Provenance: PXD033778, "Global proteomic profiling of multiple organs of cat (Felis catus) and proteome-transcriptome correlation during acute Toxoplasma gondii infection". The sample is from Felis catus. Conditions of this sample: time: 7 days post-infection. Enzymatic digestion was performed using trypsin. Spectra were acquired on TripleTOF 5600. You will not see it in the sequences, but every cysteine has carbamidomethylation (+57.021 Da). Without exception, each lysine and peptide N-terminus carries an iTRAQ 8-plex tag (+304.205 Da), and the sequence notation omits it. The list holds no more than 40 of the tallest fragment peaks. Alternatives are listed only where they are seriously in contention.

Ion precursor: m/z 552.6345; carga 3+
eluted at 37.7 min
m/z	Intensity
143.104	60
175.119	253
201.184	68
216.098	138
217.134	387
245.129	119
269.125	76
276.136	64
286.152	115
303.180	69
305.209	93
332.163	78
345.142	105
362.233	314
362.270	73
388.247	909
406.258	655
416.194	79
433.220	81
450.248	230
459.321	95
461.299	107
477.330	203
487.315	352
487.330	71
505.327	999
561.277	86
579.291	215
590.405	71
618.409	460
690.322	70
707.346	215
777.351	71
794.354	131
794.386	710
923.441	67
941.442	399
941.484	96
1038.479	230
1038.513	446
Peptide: TVLPFSQEFQR
Probability correct: 99%
Modifications: only the fixed ones
Precursor mass error: -10.2 ppm
Bond coverage: 10 of 10
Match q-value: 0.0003
Protein's organism: Felis catus
Order not fixed by the main ion series: none
Ion assignments:
y1 +R	175.119
y2 +Q	303.180
y3 +F	450.248
y4 +E	579.291
y5 +Q	707.346
y6 +S	794.386
y7 +F	941.442
y8 +P	1038.513
b1 +T	406.258
b2 +V	505.327
b3 +L	618.409
y2-NH3	286.152
y3-NH3	433.220
y4-H2O	561.277
y5-NH3	690.322
y6-NH3	777.351
y7-H2O	923.441
b2-H2O	487.315
a2	477.330
int(SQ)	216.098
int(PF-CO)	217.134
int(PF)	245.129
int(FQ)	276.136
int(SQE)	345.142